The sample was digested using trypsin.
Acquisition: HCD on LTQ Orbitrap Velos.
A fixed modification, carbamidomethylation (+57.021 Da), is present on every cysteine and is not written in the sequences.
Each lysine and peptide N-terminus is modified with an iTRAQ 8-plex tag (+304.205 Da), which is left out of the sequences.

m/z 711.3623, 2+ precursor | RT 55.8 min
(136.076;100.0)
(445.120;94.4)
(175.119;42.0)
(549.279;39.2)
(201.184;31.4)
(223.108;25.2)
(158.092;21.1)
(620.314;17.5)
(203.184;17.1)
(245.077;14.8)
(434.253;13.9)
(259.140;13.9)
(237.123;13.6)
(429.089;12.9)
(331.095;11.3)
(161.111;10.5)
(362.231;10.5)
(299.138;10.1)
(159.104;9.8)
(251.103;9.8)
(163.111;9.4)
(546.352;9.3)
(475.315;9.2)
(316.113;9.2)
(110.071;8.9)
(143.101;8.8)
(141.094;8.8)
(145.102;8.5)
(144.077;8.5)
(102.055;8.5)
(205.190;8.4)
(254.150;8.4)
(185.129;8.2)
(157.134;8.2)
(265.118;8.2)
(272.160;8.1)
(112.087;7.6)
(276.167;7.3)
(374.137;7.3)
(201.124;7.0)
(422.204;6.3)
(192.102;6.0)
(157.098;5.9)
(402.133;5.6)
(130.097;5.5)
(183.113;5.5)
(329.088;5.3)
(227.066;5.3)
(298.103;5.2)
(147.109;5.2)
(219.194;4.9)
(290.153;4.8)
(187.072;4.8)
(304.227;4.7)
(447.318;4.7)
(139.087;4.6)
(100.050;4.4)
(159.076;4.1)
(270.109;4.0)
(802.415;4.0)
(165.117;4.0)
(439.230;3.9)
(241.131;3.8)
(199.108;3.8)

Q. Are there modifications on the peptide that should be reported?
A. No, none to report.

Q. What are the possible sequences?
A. EDAISYYTR
Confidence in the match: 99%

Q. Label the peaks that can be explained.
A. 175.119 (y1), 276.167 (y2), 439.230 (y3), 802.415 (y6), 434.253 (b1), 549.279 (b2), 620.314 (b3), 158.092 (y1-NH3), 259.140 (y2-NH3), 422.204 (y3-NH3), 254.150 (internal-AIS-H2O), 272.160 (internal-AIS), 102.055 (immonium E), 112.087 (immonium R-NH3), 136.076 (immonium Y)

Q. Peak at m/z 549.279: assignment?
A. The peak at m/z 549.279 belongs to b2, i.e. the first 2 residues (ED), charge 1+.